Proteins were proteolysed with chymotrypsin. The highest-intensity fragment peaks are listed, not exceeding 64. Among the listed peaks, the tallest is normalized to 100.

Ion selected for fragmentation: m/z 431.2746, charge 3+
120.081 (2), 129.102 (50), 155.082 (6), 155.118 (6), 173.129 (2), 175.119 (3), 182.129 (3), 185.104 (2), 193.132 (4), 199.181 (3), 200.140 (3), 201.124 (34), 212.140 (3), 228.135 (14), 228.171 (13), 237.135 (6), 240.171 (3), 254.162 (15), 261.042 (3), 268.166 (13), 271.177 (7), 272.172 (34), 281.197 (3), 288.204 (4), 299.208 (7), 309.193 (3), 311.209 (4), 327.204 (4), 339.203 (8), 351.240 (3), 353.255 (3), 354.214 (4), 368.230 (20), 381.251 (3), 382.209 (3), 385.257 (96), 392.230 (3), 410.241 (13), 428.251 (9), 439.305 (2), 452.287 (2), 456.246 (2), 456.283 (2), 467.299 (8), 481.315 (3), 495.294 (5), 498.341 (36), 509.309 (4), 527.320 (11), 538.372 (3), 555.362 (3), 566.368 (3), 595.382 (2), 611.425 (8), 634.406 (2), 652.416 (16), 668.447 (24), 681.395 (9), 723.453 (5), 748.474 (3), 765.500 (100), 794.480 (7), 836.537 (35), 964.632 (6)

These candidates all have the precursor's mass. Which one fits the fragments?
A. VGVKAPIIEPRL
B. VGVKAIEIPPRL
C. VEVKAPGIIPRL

Candidate C: VEVKAPGIIPRL.

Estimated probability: 0.99
Peak labels:
288.204,y2 +RL
385.257,y3 +P
193.132,y3²⁺
498.341,y4 +I
611.425,y5 +I
668.447,y6 +G
765.500,y7 +P
836.537,y8 +A
964.632,y9 +K
456.283,b4
527.320,b5 +A
681.395,b7 +PG
794.480,b8 +I
271.177,y2-NH3
368.230,y3-NH3
481.315,y4-NH3
748.474,y7-NH3
509.309,b5-H2O
201.124,a2
155.082,PG internal
200.140,KA internal
228.171,VK internal
254.162,PR internal
268.166,PGI internal
299.208,VKA internal
339.203,APGI internal
354.214,KAPG internal
381.251,PGII internal
428.251,EVKA internal
634.406,PGIIPR internal